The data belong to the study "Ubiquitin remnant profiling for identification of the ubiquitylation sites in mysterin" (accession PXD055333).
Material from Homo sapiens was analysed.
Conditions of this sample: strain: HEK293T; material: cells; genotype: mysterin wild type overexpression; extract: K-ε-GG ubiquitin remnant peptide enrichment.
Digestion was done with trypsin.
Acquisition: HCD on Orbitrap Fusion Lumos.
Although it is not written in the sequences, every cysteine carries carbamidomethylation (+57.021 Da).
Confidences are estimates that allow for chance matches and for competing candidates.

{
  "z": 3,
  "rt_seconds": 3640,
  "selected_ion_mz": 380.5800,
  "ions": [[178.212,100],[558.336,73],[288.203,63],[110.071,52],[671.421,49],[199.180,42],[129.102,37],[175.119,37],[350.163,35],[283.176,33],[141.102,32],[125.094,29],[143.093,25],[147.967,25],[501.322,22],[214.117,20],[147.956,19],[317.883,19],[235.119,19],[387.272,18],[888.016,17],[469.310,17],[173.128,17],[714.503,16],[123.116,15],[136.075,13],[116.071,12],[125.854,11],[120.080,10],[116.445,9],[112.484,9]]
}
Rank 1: LLK[+114.0429]LGNVLR
Estimated confidence: high, 99%
Cleavages seen: 5 of 8
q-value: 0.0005
Taxon: Homo sapiens
Observed mass: 1138.718 Da
Peaks accounted for:
  175.119 y1
  288.203 y2
  387.272 y3
  558.336 y5
  671.421 y6
  469.310 b3
  199.180 a2